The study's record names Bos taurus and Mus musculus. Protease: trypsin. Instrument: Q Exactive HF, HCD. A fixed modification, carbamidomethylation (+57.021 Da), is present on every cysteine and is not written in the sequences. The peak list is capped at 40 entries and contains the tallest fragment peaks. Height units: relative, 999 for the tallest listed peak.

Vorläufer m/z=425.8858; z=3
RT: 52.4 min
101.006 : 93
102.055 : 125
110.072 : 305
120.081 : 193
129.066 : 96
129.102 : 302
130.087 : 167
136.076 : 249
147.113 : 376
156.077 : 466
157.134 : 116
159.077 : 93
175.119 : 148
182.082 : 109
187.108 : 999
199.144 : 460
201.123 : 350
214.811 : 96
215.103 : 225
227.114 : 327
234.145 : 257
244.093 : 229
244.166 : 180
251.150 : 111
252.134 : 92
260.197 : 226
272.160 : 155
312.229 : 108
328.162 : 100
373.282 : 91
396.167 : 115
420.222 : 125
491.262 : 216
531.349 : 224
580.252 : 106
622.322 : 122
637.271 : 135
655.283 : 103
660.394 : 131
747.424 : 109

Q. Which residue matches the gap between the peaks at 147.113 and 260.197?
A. The spacing comes out at 113.084. That corresponds to leucine or isoleucine (L/I), residue mass 113.084.

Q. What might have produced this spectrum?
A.
- DVAGDASESALLK: 99%

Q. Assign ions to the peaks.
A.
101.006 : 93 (unassigned)
102.055 : 125 (immonium E)
110.072 : 305 (unassigned)
120.081 : 193 (unassigned)
129.066 : 96 (unassigned)
129.102 : 302 (y1-H2O)
130.087 : 167 (y1-NH3)
136.076 : 249 (unassigned)
147.113 : 376 (y1)
156.077 : 466 (unassigned)
157.134 : 116 (unassigned)
159.077 : 93 (unassigned)
175.119 : 148 (unassigned)
182.082 : 109 (unassigned)
187.108 : 999 (a2)
199.144 : 460 (unassigned)
201.123 : 350 (unassigned)
214.811 : 96 (unassigned)
215.103 : 225 (b2)
227.114 : 327 (unassigned)
234.145 : 257 (unassigned)
244.093 : 229 (internal-AGD)
244.166 : 180 (unassigned)
251.150 : 111 (unassigned)
252.134 : 92 (unassigned)
260.197 : 226 (y2)
272.160 : 155 (internal-SAL)
312.229 : 108 (unassigned)
328.162 : 100 (unassigned)
373.282 : 91 (y3)
396.167 : 115 (unassigned)
420.222 : 125 (unassigned)
491.262 : 216 (unassigned)
531.349 : 224 (y5)
580.252 : 106 (unassigned)
622.322 : 122 (unassigned)
637.271 : 135 (unassigned)
655.283 : 103 (unassigned)
660.394 : 131 (y6)
747.424 : 109 (y7)

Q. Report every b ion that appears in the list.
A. b2.

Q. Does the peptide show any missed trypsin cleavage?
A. None present.

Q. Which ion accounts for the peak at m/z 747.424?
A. The annotation at m/z 747.424 is y7, which stands for the last 7 residues (SESALLK), charge 1+.